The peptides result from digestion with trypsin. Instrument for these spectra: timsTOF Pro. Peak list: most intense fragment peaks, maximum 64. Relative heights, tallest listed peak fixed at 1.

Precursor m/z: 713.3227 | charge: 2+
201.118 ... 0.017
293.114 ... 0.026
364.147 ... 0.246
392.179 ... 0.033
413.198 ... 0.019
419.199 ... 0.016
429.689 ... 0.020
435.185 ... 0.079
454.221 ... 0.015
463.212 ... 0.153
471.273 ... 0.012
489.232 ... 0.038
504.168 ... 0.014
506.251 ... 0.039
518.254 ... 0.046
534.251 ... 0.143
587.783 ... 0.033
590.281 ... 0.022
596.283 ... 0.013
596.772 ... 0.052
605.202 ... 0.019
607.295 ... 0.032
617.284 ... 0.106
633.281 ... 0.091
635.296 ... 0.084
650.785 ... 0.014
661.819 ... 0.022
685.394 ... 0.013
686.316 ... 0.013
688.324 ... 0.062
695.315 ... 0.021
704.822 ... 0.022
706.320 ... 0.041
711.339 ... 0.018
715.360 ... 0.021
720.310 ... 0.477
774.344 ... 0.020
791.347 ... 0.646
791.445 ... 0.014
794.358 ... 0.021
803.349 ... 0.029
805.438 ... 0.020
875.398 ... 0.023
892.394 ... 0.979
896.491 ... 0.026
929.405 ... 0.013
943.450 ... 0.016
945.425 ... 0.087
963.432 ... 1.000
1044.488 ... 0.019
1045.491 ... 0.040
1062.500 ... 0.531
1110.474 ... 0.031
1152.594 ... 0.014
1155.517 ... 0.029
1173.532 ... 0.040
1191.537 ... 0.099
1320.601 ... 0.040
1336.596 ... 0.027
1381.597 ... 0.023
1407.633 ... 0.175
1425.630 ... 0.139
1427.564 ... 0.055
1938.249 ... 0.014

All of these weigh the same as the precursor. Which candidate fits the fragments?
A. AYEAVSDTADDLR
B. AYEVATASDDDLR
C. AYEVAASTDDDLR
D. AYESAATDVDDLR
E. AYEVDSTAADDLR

B, i.e. AYEVATASDDDLR. Number of matched b and y ions: 8 for A, 12 for B, 10 for C, 5 for D and 7 for E.

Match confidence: 99%
Labelled peaks:
  963.432 y9
  892.394 y8
  791.347 y7
  1062.500 y10
  720.310 y6
  364.147 b3
  463.212 b4
  534.251 b5
  1425.630 parent
  617.284 b6-H2O
  1191.537 y11
  633.281 y5
  945.425 y9-H2O
  635.296 b6
  688.324 b7-H2O
  518.254 y4
  1173.532 y11-H2O
  392.179 int(YEV)
  1336.596 y12-H2O
  1044.488 y10-H2O